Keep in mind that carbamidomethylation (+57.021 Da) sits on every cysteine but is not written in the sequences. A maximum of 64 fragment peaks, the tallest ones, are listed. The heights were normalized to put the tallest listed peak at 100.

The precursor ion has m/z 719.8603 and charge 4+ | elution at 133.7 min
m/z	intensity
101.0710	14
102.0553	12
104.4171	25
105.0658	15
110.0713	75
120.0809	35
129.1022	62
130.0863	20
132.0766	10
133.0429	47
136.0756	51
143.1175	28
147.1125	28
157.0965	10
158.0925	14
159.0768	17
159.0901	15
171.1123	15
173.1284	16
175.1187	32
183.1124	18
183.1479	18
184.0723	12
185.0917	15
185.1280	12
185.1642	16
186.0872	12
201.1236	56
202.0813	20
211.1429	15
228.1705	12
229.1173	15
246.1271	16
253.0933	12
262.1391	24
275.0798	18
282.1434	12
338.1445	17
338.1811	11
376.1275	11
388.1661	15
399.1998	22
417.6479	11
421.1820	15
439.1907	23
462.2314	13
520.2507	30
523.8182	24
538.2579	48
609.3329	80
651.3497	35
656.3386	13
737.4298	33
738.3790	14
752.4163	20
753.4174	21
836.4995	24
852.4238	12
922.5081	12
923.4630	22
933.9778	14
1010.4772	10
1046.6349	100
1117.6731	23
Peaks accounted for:
  102.0553 imm E
  110.0713 imm H
  129.1022 y1-H2O
  130.0863 y1-NH3
  133.0429 imm C(cam)
  147.1125 y1
  158.0925 int NA-CO
  159.0768 int AS
  173.1284 int TV-CO
  183.1124 int TV-H2O
  183.1479 int PL-CO
  184.0723 int SN-H2O
  185.1280 int LA
  186.0872 int NA
  201.1236 int TV
  202.0813 int SN
  211.1429 int PL
  228.1705 int VK
  253.0933 int HD
  262.1391 y2
  275.0798 int NC
  338.1445 b3
  338.1811 int HTV
  376.1275 int TNC
  388.1661 int NCL
  399.1998 y3
  421.1820 b4-H2O
  439.1907 b4
  462.2314 b9²⁺
  520.2507 b5-H2O
  523.8182 y9²⁺
  538.2579 b5
  609.3329 y5
  651.3497 b6
  737.4298 y6
  738.3790 b7
  836.4995 y7
  852.4238 b8
  923.4630 b9
  933.9778 y16²⁺
  1010.4772 b10
  1046.6349 y9
  1117.6731 y10
Peptide: AEHTVISNASCTTNCLAPLVKPLHDK, probability 0.90
Formula: C122H202N36O40S2; Theoretical neutral mass: 2875.4320 Da; Explained intensity: 74%; Cleavages seen: 16 of 25; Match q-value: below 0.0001; Observed mass: 2875.412 Da; Order not shown by the fragments: A1-H3, C11-L16, P18-L19, P22-L23

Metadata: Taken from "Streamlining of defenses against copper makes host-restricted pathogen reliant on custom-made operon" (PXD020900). Organism(s): Bordetella bronchiseptica. The sample: material: cells; medium: Stainer-Scholte medium. Peptides were produced with trypsin as the protease. Source instrument: Q Exactive.